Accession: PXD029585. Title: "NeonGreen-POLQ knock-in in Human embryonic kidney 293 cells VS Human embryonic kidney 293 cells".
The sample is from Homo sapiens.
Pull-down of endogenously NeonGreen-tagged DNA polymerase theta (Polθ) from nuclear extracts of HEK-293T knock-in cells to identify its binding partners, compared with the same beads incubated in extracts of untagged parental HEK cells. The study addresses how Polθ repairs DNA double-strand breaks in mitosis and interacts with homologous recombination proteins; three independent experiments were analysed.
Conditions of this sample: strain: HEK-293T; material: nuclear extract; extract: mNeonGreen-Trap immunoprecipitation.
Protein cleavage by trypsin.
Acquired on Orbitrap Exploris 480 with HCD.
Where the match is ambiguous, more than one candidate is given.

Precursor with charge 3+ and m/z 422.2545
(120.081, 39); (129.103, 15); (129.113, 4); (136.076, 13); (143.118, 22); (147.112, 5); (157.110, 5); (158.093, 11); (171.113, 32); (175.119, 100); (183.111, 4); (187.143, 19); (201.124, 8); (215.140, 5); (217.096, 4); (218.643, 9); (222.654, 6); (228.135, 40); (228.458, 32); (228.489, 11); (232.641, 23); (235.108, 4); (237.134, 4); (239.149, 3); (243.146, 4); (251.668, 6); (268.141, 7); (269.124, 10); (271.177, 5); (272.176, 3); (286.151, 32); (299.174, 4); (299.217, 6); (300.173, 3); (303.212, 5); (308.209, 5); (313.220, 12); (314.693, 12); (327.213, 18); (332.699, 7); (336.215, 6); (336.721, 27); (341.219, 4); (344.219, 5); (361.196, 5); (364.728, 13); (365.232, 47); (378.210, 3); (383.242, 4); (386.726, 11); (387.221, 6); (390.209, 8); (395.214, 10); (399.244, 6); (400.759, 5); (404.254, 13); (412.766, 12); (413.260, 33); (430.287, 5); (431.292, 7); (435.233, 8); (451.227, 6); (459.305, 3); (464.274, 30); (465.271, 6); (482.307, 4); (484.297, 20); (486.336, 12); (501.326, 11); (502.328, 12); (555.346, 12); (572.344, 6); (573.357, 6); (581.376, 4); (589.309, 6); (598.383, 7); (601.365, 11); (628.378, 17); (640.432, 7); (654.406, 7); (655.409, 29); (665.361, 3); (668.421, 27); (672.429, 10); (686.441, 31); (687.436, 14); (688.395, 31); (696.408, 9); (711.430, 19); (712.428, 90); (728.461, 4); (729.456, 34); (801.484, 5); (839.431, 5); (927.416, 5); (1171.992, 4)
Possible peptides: {"RAVHLSDVVLR": "almost certain"}
Modified residues: none
Elemental formula: C55H97N19O15
Bonds covered: 6 of 10
Species: Homo sapiens
Order taken from the database: R1-V3, V8-L10
Assigned peaks: 129.113 -> a1, 157.110 -> y1-H2O, 158.093 -> y1-NH3, 175.119 -> y1, 232.641 -> b4++, 271.177 -> y2-NH3, 299.217 -> a3, 327.213 -> b3, 332.699 -> b6++, 390.209 -> b7++, 464.274 -> b4, 486.336 -> y4, 601.365 -> y5, 688.395 -> y6, 801.484 -> y7